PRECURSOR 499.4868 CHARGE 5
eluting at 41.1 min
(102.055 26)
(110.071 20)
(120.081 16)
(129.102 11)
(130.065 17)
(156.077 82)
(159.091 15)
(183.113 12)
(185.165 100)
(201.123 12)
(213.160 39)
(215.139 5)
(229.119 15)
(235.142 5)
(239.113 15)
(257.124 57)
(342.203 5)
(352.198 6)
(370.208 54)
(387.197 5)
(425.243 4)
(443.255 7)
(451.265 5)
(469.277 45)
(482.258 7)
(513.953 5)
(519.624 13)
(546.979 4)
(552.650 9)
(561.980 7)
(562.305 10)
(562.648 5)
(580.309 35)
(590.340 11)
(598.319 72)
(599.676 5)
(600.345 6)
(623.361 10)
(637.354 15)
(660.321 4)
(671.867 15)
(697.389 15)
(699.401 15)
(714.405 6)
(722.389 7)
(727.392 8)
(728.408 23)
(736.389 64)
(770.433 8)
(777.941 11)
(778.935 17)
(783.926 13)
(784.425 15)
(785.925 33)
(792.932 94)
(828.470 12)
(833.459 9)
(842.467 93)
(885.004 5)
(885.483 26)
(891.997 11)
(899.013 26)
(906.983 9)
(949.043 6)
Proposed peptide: IVETRPLSKLKCWELVEVLTH
Confidence: 99%
Theoretical neutral mass: 2492.3825 Da; Mass error: +6.1 ppm; Matched intensity: 61%; Bonds covered: 12 of 20; From protein: Small ribosomal subunit protein uS17 (rpsQ, B2UMT0); Location: 70-90; Protein's organism: Akkermansia muciniphila; Measured neutral mass: 2492.398 Da; Order not shown by the fragments: I1-V2, R5-L7, S8-W13
Labelled peaks:
- 102.055: imm. E
- 110.071: imm. H
- 156.077: y1
- 159.091: imm. W
- 183.113: LS-H2O internal
- 185.165: a2
- 201.123: LS internal
- 213.160: b2
- 215.139: LT internal
- 229.119: VE internal
- 235.142: y4++
- 239.113: y2-H2O
- 257.124: y2
- 342.203: b3
- 352.198: y3-H2O
- 370.208: y3
- 387.197: ETR internal
- 425.243: b4-H2O
- 443.255: b4
- 451.265: y4-H2O
- 469.277: y4
- 561.980: b14+++
- 562.305: y14+++
- 580.309: y5-H2O
- 598.319: y5
- 599.676: b15+++
- 697.389: y6
- 777.941: b13++
- 833.459: b14-H2O++
- 842.467: b14++
- 899.013: b15++

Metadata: Species: Akkermansia muciniphila ATCC BAA-835. Enzyme: trypsin. Which instrument and fragmentation? Orbitrap Exploris 480 and HCD.